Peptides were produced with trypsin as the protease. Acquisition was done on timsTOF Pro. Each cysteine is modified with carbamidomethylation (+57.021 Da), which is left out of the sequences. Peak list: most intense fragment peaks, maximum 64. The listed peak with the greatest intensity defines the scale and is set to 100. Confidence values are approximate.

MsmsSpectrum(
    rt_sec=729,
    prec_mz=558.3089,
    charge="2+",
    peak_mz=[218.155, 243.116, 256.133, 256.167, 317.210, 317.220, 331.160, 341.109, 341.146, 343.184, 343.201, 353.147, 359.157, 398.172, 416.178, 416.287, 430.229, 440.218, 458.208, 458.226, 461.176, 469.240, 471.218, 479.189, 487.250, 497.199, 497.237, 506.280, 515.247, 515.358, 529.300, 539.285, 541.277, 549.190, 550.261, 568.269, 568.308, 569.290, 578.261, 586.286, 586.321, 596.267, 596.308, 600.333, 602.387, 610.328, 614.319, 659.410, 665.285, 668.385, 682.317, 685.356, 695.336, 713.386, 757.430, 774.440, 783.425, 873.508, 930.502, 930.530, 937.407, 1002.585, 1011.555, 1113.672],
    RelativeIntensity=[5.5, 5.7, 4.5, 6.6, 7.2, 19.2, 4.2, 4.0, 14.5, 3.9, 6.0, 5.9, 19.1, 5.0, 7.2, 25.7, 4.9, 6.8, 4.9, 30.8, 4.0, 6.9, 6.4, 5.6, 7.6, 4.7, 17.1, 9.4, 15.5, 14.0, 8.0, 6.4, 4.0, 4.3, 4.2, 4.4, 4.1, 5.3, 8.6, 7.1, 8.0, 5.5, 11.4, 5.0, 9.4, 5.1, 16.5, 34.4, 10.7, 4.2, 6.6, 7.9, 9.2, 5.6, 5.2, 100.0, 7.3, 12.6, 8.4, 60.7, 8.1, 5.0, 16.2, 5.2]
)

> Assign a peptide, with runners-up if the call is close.
NAGVDGSVVVAK (prob. 0.99)

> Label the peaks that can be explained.
ion	m/z
y3	317.220
int(GSVV)	343.201
int(VDGS)	359.157
y4	416.287
b6-NH3	497.199
y5	515.358
y6	602.387
y7	659.410
b8-H2O	682.317
y8	774.440
y9	873.508
y10	930.530

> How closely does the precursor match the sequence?
Using the theoretical m/z of 558.3064, one obtains an error of +4.5 ppm.

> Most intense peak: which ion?
Ion y8 is the peak at m/z 774.440: the last 8 residues (DGSVVVAK), charge 1+.

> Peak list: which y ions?
y3, y4, y5, y6, y7, y8, y9 and y10.